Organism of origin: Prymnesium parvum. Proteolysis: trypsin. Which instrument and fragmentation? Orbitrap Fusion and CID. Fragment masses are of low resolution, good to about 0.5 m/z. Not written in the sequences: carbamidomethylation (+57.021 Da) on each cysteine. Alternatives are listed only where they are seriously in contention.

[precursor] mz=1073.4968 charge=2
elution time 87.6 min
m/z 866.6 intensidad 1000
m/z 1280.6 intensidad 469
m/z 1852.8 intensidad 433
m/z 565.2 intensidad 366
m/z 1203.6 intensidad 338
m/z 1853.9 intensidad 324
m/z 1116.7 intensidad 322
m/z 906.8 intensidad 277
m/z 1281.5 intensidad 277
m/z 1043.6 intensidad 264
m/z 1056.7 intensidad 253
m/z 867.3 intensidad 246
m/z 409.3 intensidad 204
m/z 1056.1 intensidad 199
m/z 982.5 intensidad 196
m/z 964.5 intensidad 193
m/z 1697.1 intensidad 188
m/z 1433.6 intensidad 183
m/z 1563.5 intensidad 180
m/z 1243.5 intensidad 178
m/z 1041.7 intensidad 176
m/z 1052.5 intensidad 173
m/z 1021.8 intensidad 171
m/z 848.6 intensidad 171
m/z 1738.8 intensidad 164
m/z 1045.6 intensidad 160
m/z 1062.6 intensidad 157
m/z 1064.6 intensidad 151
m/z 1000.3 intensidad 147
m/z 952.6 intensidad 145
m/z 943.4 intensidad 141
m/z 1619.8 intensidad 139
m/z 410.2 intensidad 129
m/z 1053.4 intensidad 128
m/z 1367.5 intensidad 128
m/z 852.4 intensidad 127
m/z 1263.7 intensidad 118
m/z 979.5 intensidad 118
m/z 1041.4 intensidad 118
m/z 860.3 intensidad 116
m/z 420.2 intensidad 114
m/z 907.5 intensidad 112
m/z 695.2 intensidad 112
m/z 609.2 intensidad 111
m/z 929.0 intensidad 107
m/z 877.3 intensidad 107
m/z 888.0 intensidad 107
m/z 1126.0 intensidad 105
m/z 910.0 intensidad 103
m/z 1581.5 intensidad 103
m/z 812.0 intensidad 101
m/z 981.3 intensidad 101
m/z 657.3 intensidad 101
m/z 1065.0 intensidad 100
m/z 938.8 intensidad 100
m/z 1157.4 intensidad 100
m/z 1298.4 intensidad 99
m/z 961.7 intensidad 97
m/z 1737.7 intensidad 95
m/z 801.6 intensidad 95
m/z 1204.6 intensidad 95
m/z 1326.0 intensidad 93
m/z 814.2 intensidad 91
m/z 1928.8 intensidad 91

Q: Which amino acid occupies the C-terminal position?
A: Lysine (K).

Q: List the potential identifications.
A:
- FADDTYTESHISTIGVDFK: high

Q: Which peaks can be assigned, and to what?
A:
- y8, 866.6
- b11, 1280.6
- b17, 1852.8
- y5, 565.2
- y11, 1203.6
- b17 isotope, 1853.9
- y10, 1116.7
- b11 isotope, 1281.5
- y3, 409.3
- y17++, 964.5
- y13, 1433.6
- precursor-H2O++, 1064.6
- b8, 943.4
- b12, 1367.5
- y9, 979.5
- b6-H2O, 695.2
- b14, 1581.5
- b16, 1737.7
- y11 isotope, 1204.6
- b7, 814.2

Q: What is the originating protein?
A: Uncharacterized protein (AB1Y20_011051, A0AB34IKP1), residues 64 to 82.